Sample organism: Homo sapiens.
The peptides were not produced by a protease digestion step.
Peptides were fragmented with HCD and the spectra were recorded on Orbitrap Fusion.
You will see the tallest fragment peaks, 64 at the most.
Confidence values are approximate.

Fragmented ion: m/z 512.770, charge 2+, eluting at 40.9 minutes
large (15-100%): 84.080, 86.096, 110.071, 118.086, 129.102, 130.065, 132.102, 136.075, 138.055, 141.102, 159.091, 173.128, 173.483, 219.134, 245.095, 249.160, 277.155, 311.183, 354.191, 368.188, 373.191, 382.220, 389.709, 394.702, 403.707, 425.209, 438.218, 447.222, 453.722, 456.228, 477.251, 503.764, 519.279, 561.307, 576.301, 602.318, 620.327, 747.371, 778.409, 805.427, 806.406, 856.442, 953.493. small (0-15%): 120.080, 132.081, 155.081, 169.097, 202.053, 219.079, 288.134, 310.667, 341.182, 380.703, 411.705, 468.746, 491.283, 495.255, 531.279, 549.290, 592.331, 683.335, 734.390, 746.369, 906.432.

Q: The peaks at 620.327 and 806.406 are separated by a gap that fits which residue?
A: With a residue mass of 186.079, tryptophan (W) matches the gap of 186.079.

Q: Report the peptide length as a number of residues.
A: It contains 9 residues.

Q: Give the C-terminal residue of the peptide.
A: L/I = leucine or isoleucine.

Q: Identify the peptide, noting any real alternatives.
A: APGRHTWSL
Assignment confidence: confident, 99%

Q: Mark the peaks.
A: {"imm. W": 159.091, "imm. L/I": 86.096, "y8²⁺": 477.251, "parent-H2O²⁺": 503.764, "b7²⁺": 403.707, "y7": 856.442, "imm. H": 110.071, "y2": 219.134, "b8²⁺": 447.222, "a2": 141.102, "b5": 519.279, "b4": 382.220, "y1": 132.102, "b6": 620.327, "b7": 806.406, "y8": 953.493, "b8-H2O²⁺": 438.218, "b7-H2O²⁺": 394.702, "b6-H2O": 602.318, "int. PGR": 311.183, "a7": 778.409, "a5": 491.283, "b6²⁺": 310.667, "int. PGRHT": 549.290, "b2": 169.097, "int. PG": 155.081, "int. TW": 288.134, "a6": 592.331}

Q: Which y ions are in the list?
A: y1, y2, y7 and y8.

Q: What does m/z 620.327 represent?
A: It is b6 at m/z 620.327: the first 6 residues (APGRHT), charge 1+.

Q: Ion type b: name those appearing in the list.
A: b2, b4, b5, b6, b7 and b8.

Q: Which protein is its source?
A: Protein APCDD1 (APCDD1, Q8J025), residues 488 to 496.